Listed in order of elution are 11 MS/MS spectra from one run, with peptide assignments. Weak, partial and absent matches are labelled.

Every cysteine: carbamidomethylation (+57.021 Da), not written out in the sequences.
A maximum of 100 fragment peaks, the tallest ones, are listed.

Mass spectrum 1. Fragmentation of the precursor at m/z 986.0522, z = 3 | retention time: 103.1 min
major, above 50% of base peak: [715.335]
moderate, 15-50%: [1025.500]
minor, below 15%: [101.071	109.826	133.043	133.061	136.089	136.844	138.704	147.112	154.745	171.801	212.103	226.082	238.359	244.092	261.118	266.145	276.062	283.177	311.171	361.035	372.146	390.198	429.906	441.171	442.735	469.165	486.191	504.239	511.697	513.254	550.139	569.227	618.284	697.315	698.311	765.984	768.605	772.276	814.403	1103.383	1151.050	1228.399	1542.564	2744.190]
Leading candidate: DQQNSDTDSFGDACDNCPNVPNNDQK picked at isotope +1
Confidence: highly likely, 90%
Competing matches: none
Backbone bonds with an ion: 10 of 25
Fragment annotation: immonium Q = 101.071 | immonium C(cam) = 133.043 | y1 = 147.112 | internal PN = 212.103 | b2-H2O = 226.082 | b2 = 244.092 | internal CD = 276.062 | internal PNV = 311.171 | b3 = 372.146 | y3 = 390.198 | internal PNND = 441.171 | b4-NH3 = 469.165 | b4 = 486.191 | y4 = 504.239 | y9++ = 513.254 | internal CDNC = 550.139 | internal PNNDQ = 569.227 | y5 = 618.284 | y6-H2O = 697.315 | y6-NH3 = 698.311 | y6 = 715.335 | b7-NH3 = 772.276 | y7 = 814.403 | y9 = 1025.500

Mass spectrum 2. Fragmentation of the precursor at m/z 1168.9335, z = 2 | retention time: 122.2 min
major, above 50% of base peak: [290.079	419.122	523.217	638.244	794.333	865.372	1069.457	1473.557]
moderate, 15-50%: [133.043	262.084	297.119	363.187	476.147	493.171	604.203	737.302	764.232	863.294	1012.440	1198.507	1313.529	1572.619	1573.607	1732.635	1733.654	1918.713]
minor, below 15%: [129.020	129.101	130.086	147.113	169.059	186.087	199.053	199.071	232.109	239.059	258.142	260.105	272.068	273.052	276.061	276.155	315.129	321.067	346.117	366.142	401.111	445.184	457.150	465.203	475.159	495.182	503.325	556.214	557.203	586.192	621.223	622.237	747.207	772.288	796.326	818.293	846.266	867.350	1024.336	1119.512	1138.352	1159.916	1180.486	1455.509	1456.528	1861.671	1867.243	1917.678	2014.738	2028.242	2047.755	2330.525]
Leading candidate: CEEGQCVCDEGFAGVDCSEK picked at isotope +1
Confidence: highly likely, 90%
Competing matches: none
Backbone bonds with an ion: 18 of 19
Fragment annotation: y1-H2O = 129.101 | y1-NH3 = 130.086 | a1 = 133.043 | y1 = 147.113 | internal GQ = 186.087 | internal CV-CO = 232.109 | y2-H2O = 258.142 | internal CV = 260.105 | a2 = 262.084 | b2-H2O = 272.068 | y2 = 276.155 | b2 = 290.079 | internal EGQ-H2O = 297.119 | internal EGQ = 315.129 | internal GQC = 346.117 | y3 = 363.187 | b3-H2O = 401.111 | b3 = 419.122 | internal GQCV = 445.184 | internal EGQC = 475.159 | b4 = 476.147 | y4 = 523.217 | b5-H2O = 586.192 | b5 = 604.203 | y5-NH3 = 621.223 | y5 = 638.244 | y6 = 737.302 | b6-NH3 = 747.207 | b6 = 764.232 | y7 = 794.333 | b7-NH3 = 846.266 | b7 = 863.294 | y8 = 865.372 | y9 = 1012.440 | y10 = 1069.457 | b9 = 1138.352 | prec-NH3++ = 1159.916 | y11-H2O = 1180.486 | y11 = 1198.507 | y12 = 1313.529 | y13-NH3 = 1456.528 | y13 = 1473.557 | y14 = 1572.619

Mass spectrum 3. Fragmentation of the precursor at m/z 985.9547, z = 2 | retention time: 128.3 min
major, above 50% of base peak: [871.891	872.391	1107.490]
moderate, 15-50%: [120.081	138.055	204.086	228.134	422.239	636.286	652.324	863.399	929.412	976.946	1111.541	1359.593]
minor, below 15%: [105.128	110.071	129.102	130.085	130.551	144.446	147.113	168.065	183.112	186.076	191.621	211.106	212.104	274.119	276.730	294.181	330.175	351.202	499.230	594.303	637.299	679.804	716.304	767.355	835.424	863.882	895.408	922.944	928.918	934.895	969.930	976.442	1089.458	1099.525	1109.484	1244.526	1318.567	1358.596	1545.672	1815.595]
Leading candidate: LNPTWNHPDQDTEAGFK picked at isotope +1
Confidence: highly likely, 90%
Competing matches: none
Backbone bonds with an ion: 11 of 16
Fragment annotation: immonium H = 110.071 | immonium F = 120.081 | y1-H2O = 129.102 | y1-NH3 = 130.085 | y1 = 147.113 | b2-NH3 = 211.106 | internal NP = 212.104 | b2 = 228.134 | y2 = 294.181 | y3 = 351.202 | y4 = 422.239 | internal NPTW = 499.230 | b5-H2O = 594.303 | internal PTWNH = 636.286 | y6 = 652.324 | y12++ = 679.804 | y7 = 767.355 | y15++ = 871.891 | y15++ 13C = 872.391 | y8 = 895.408 | y16++ = 928.918 | y16++ 13C = 929.412 | prec-H2O++ = 976.442 | prec-NH3++ = 976.946 | y10 = 1107.490 | b11 = 1318.567 | y12 = 1358.596 | y12 13C = 1359.593

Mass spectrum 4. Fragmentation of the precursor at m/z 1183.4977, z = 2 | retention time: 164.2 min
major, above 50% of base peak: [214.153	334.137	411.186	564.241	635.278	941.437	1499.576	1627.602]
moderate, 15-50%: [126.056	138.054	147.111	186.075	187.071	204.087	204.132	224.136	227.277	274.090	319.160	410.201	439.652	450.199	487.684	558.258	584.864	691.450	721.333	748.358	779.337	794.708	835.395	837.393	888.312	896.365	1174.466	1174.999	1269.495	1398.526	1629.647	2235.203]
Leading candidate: QIGEFYGATECNCSIANMDGK picked at isotope +1
Confidence: highly likely, 90%
Competing matches: none
Backbone bonds with an ion: 11 of 20
Fragment annotation: y1 = 147.111 | internal GE = 187.071 | y2 = 204.132 | a2 = 214.153 | b2-H2O = 224.136 | y3 = 319.160 | internal GEF = 334.137 | b4-H2O = 410.201 | b4-NH3 = 411.186 | y4 = 450.199 | b5-NH3 = 558.258 | y5 = 564.241 | y6 = 635.278 | y7 = 748.358 | y8 = 835.395 | prec-NH3++ = 1174.466 | y11 = 1269.495 | y12 = 1398.526 | y13 = 1499.576

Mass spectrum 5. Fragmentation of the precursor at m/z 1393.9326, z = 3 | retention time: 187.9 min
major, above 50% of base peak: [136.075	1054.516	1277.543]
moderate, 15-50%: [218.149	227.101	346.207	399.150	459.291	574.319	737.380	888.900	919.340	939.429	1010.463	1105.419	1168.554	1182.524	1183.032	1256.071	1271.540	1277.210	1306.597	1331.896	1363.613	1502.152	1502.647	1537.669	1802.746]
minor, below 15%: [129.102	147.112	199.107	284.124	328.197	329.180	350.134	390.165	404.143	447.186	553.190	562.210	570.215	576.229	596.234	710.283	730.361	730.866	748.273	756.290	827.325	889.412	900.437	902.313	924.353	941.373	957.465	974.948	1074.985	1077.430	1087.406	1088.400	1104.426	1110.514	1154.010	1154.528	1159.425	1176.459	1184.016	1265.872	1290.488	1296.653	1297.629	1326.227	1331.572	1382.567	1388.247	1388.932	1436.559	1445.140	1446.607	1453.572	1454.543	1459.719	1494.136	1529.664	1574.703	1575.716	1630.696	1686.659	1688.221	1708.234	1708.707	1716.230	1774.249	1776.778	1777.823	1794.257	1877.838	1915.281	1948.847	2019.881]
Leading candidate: ADYPEGDGNWANYNTFGSAEAATSDDYKNPGYYDIQAK picked at isotope +1
Confidence: highly likely, 90%
Competing matches: none
Backbone bonds with an ion: 32 of 37
Fragment annotation: y1-H2O = 129.102 | immonium Y = 136.075 | y1 = 147.112 | internal PE-CO = 199.107 | y2 = 218.149 | internal PE = 227.101 | internal PEG = 284.124 | y3-H2O = 328.197 | y3-NH3 = 329.180 | y3 = 346.207 | b3 = 350.134 | internal YPE = 390.165 | internal PEGD = 399.150 | b4 = 447.186 | y4 = 459.291 | internal PEGDGN = 570.215 | y5 = 574.319 | b5 = 576.229 | internal PGYYD = 596.234 | y12++ = 730.361 | y12++ 13C = 730.866 | y6 = 737.380 | b7 = 748.273 | y15++ = 888.900 | y7 = 900.437 | b9-NH3 = 902.313 | b9 = 919.340 | y16++ = 939.429 | y8 = 957.465 | y17++ = 974.948 | y18++ = 1010.463 | y9 = 1054.516 | y19++ = 1074.985 | b10-H2O = 1087.406 | b10-NH3 = 1088.400 | b10 = 1105.419 | y20++ = 1110.514 | y21++ = 1154.010 | b11-NH3 = 1159.425 | y10 = 1168.554 | b11 = 1176.459 | y22++ = 1182.524 | y22++ 13C = 1183.032 | y23++ = 1256.071 | y35+++ = 1277.210 | y35+++ 13C = 1277.543 | b12 = 1290.488 | y11 = 1296.653 | y24++ = 1306.597 | y36+++ = 1331.572 | y36+++ 13C = 1331.896 | y25++ = 1363.613 | y26++ = 1445.140 | b13 = 1453.572 | y12 = 1459.719 | y27++ = 1502.152 | y27++ 13C = 1502.647 | y28++ = 1537.669 | y29++ = 1630.696 | y31++ = 1716.230 | y15 = 1776.778 | y16 = 1877.838

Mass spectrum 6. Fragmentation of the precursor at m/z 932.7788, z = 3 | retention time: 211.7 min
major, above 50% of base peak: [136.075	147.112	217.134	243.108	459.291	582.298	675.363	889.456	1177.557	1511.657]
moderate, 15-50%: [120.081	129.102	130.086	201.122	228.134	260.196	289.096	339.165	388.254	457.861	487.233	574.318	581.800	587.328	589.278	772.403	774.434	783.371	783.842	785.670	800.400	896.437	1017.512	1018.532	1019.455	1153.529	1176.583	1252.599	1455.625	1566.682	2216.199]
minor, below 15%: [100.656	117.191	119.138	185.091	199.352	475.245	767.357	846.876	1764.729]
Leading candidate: LMNQLAELN[Deamidated]GSIGNYCQDVTDAQIK
Confidence: highly likely, 95%
Competing matches: none
Backbone bonds with an ion: 12 of 24
Fragment annotation: y1-H2O = 129.102 | y1-NH3 = 130.086 | immonium Y = 136.075 | y1 = 147.112 | internal SI = 201.122 | a2 = 217.134 | internal NQ = 243.108 | y2 = 260.196 | internal CQ = 289.096 | y3 = 388.254 | y4 = 459.291 | b4 = 487.233 | y5 = 574.318 | b5-H2O = 582.298 | y10++ = 589.278 | y6 = 675.363 | a7 = 772.403 | y7 = 774.434 | b7-NH3 = 783.371 | b7 = 800.400 | y8 = 889.456 | y9 = 1017.512 | y10 = 1177.557

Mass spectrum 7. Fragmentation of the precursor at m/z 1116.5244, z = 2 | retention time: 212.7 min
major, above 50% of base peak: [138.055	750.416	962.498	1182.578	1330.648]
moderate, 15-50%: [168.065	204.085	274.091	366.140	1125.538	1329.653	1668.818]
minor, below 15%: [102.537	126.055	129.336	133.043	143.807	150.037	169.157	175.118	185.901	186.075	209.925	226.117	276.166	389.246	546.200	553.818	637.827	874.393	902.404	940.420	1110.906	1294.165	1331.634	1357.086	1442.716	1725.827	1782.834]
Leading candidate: TSCTGGPQLFGYPDPTYLTR picked at isotope +1
Confidence: highly likely, 85%
Competing matches: none of these (less likely, 15%)
Backbone bonds with an ion: 9 of 19
Fragment annotation: immonium C(cam) = 133.043 | y1 = 175.118 | internal PQ = 226.117 | y2 = 276.166 | y3 = 389.246 | b6-H2O = 546.200 | y6 = 750.416 | b9 = 902.404 | y8 = 962.498 | y9 = 1125.538 | y10 = 1182.578 | y11 = 1329.653 | y11 13C = 1330.648 | y12 = 1442.716

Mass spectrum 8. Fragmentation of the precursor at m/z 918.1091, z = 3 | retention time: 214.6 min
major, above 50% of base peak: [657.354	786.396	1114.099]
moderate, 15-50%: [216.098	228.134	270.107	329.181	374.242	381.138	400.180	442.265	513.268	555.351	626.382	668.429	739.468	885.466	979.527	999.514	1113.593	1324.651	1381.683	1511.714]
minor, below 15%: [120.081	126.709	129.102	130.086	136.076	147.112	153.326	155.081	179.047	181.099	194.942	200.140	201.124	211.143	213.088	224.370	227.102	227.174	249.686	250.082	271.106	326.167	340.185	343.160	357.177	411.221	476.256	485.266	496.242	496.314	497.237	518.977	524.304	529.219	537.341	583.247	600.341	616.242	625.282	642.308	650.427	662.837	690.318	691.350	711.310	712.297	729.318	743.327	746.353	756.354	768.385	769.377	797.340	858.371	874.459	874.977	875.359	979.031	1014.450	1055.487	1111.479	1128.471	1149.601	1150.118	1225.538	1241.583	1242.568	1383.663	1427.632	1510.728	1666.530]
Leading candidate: GDINIEGPSMNIEGPDLNVEGPEGGLK picked at isotope +1
Confidence: highly likely, 90%
Competing matches: none
Backbone bonds with an ion: 14 of 26
Fragment annotation: y1-H2O = 129.102 | y1-NH3 = 130.086 | y1 = 147.112 | internal GP = 155.081 | internal IN-CO = 200.140 | internal PD = 213.088 | internal PE = 227.102 | internal IN = 228.134 | internal GPD = 270.107 | y7++ = 329.181 | internal DIN = 343.160 | internal NIE = 357.177 | y4 = 374.242 | b4 = 400.180 | y5-H2O = 485.266 | b5-NH3 = 496.242 | b5 = 513.268 | y6 = 600.341 | b6-NH3 = 625.282 | b6 = 642.308 | y7 = 657.354 | y13++ = 662.837 | y14++ = 691.350 | y8-H2O = 768.385 | y8-NH3 = 769.377 | y8 = 786.396 | y9 = 885.466 | y10 = 999.514 | b10 = 1014.450 | b11-NH3 = 1111.479 | b12 = 1241.583 | y13 = 1324.651 | y14 = 1381.683 | b14 = 1427.632 | y15 = 1510.728

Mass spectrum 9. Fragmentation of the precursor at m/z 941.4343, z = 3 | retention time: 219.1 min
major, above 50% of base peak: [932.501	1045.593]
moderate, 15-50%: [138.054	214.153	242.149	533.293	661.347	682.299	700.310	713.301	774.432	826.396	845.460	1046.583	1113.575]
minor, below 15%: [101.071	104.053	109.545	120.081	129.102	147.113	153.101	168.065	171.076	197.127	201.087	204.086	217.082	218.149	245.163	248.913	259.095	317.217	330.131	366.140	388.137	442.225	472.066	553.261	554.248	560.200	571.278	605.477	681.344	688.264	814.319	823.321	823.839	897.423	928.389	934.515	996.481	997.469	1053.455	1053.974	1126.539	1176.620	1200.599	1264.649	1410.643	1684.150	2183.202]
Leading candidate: QLAEEEPMDTDQGNSMLSAIQSEVAK picked at isotope +1
Confidence: highly likely, 90%
Competing matches: none
Backbone bonds with an ion: 14 of 25
Fragment annotation: a1 = 101.071 | immonium M = 104.053 | y1-H2O = 129.102 | y1 = 147.113 | internal AE = 201.087 | a2 = 214.153 | internal DT = 217.082 | y2 = 218.149 | b2 = 242.149 | y3 = 317.217 | internal AEE = 330.131 | b4 = 442.225 | y5 = 533.293 | b5-H2O = 553.261 | b5-NH3 = 554.248 | internal PMDTD = 560.200 | b5 = 571.278 | y6 = 661.347 | b6-H2O = 682.299 | b6 = 700.310 | y7 = 774.432 | y8 = 845.460 | y9 = 932.501 | y10 = 1045.593 | y11 = 1176.620

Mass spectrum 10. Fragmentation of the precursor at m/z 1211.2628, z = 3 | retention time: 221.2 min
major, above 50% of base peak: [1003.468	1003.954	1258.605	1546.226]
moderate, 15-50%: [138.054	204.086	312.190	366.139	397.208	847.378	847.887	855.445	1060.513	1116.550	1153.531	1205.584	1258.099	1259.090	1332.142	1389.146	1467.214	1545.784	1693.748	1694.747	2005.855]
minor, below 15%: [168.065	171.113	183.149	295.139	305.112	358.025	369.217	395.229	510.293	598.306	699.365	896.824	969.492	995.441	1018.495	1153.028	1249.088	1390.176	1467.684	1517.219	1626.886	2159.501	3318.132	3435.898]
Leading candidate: TPITQGTGVNFPIGEIPSQPYYHDMNSGVNLQR picked at isotope +1
Confidence: less likely, 25%
Competing matches: TPITQGTGVNFPIGEIPSQPYYHDMN[Deamidated]SGVNLQR (less likely, 20%); TPITQGTGVNFPIGEIPSQPYYHDMNSGVN[Deamidated]LQR (less likely, 15%); TPITQGTGVNFPIGEIPSQ[Deamidated]PYYHDMNSGVNLQR (less likely, 15%); none of these (less likely, 25%)
Fragment annotation for the first candidate: a2 = 171.113 | b3 = 312.190 | b4-H2O = 395.229 | internal PIGE = 397.208 | b6 = 598.306 | b7 = 699.365 | y14++ = 847.378 | y14++ 13C = 847.887 | b9 = 855.445 | b10 = 969.492 | y17++ = 1003.468 | y9 = 1018.495 | b11 = 1116.550 | y20++ = 1153.028 | y20++ 13C = 1153.531 | y22-H2O++ = 1249.088 | y22++ = 1258.099 | y22++ 13C = 1258.605 | y27++ = 1517.219 | y14 = 1693.748 | y14 13C = 1694.747

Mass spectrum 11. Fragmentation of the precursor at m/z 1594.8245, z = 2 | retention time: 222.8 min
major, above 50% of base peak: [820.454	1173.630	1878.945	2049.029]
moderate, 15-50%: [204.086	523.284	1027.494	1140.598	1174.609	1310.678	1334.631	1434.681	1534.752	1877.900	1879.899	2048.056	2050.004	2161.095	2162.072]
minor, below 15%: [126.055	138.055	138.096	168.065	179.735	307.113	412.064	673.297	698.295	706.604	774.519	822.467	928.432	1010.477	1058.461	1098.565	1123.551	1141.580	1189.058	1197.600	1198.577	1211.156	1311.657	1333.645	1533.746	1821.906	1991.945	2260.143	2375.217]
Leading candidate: LAQEGSEVNVIGIGTSVVTCPQQPSLGGVYK picked at isotope +1
Confidence: highly likely, 90%
Competing matches: none
Backbone bonds with an ion: 11 of 30
Fragment annotation: y5 = 523.284 | b7-NH3 = 698.295 | y8 = 820.454 | b9 = 928.432 | b10-NH3 = 1010.477 | b10 = 1027.494 | b11-NH3 = 1123.551 | b11 = 1140.598 | y11 = 1173.630 | b12 = 1197.600 | b13 = 1310.678 | y12 = 1333.645 | y13 = 1434.681 | y14 = 1533.746 | y14 13C = 1534.752 | y18 = 1877.900 | y20 = 2048.056 | y21 = 2161.095 | y22 = 2260.143

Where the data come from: Sample source (organism): Homo sapiens. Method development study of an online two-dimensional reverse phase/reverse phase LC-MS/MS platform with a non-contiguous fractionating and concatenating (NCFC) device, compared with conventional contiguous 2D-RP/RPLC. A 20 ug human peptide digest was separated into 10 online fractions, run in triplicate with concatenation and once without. Recorded for this sample: fraction: 02. Enzyme: trypsin. Fragmentation used: HCD.